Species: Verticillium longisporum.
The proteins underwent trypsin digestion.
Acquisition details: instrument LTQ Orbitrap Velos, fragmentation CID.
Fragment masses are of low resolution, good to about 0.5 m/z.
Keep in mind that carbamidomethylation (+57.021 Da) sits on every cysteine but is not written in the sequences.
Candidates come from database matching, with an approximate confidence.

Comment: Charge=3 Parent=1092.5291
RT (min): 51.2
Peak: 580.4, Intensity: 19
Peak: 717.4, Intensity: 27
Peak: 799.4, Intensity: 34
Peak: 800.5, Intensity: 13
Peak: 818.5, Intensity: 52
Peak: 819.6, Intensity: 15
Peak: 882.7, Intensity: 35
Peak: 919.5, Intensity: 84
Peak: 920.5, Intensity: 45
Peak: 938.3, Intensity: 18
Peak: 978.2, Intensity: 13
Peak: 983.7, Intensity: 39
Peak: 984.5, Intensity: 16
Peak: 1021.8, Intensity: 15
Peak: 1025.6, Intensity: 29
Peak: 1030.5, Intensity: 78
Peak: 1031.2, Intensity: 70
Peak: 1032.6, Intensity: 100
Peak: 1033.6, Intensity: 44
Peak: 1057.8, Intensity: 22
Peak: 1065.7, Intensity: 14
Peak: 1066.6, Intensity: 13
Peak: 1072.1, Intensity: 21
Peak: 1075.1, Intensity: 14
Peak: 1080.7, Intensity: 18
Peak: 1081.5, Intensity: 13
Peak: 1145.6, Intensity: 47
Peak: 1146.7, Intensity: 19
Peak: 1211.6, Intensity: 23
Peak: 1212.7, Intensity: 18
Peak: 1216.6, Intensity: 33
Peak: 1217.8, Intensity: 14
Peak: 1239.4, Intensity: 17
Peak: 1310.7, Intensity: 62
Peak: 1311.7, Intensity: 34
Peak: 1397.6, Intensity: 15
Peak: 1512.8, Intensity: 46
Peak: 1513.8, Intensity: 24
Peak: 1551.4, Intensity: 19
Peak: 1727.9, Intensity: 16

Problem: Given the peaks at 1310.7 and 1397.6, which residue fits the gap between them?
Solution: The spacing comes out at 86.9. That corresponds to serine (S), residue mass 87.0.

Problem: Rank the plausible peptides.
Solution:
- (-17.03)-QTDITTRPEWVSDSQFNAAILTTHNQYR - high, 99%

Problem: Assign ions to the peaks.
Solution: 580.4 y4 | 717.4 y5 | 799.4 b7 | 818.5 y6 | 819.6 y6 isotope | 882.7 y15++ | 919.5 y7 | 920.5 y7 isotope | 938.3 b16++ | 983.7 y17++ | 1021.8 b18-H2O++ | 1025.6 b9 | 1030.5 b18++ | 1032.6 y8 | 1033.6 y8 isotope | 1145.6 y9 | 1146.7 y9 isotope | 1211.6 b10 | 1212.7 b10 isotope | 1216.6 y10 | 1217.8 y10 isotope | 1239.4 y21++ | 1310.7 b11 | 1311.7 b11 isotope | 1397.6 b12 | 1512.8 b13 | 1513.8 b13 isotope | 1551.4 b27++ | 1727.9 b15

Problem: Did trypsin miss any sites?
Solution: It has none.

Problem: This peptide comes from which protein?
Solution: SCP domain-containing protein (BN1723_003699, A0A0G4M9I4), residues 35 to 62 (not unique: other genes encoding it, 2).

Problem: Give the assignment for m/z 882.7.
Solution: m/z 882.7 is labelled y15++, which refers to the last 15 residues (SQFNAAILTTHNQYR), charge 2+.

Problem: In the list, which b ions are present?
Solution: b7, b9, b10, b11, b12, b13, b15, b16, b18 and b27.